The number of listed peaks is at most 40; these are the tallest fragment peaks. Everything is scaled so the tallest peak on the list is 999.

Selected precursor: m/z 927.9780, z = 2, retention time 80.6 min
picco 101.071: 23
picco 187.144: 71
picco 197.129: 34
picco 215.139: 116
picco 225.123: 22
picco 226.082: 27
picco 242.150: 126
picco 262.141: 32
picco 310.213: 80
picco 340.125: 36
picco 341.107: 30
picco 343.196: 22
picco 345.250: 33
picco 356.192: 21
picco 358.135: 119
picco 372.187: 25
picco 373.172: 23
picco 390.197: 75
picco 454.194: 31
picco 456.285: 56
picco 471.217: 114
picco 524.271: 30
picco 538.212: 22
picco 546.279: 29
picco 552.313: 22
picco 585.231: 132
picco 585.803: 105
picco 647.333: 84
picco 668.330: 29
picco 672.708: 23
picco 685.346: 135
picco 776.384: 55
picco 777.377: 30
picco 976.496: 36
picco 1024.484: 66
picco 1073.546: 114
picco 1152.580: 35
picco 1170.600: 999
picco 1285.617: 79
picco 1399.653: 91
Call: LTLQNDPPSLETGVQDK
Confidence in the match: 99%
Also possible: none found
Modified residues: none
Molecular formula: C79H131N21O30
Precursor mass error: +2.4 ppm
Cleavages seen: 11 of 16
From protein: Serine/threonine-protein kinase OSR1 (OXSR1, O95747)
Organism: Homo sapiens
Residues whose order the peaks leave open: L1-T2, L3-Q4, S9-L10, G13-V14, D16-K17
Fragment matches:
* 101.07 = Q immonium
* 187.14 = a2+
* 197.13 = b2-H2O+
* 215.14 = b2+
* 242.15 = int. LQ
* 262.14 = y2+
* 310.21 = b3-H2O+
* 343.20 = int. TLQ
* 356.19 = int. LQN
* 358.14 = int. QND
* 372.19 = y3-H2O+
* 373.17 = y3-NH3+
* 390.20 = y3+
* 456.29 = b4+
* 471.22 = int. LQND
* 524.27 = int. PPSLE
* 546.28 = y5+
* 552.31 = b5-H2O+
* 585.80 = y11++
* 647.33 = y6+
* 668.33 = b6-NH3+
* 685.35 = b6+
* 776.38 = y7+
* 976.50 = y9+
* 1073.55 = y10+
* 1152.58 = y11-H2O+
* 1170.60 = y11+
* 1285.62 = y12+
* 1399.65 = y13+

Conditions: The material is from Homo sapiens. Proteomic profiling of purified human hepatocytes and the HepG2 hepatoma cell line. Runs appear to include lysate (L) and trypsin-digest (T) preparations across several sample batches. Conditions of this sample: method: Q Exactive, LC-MS/MS. Acquired with HCD fragmentation.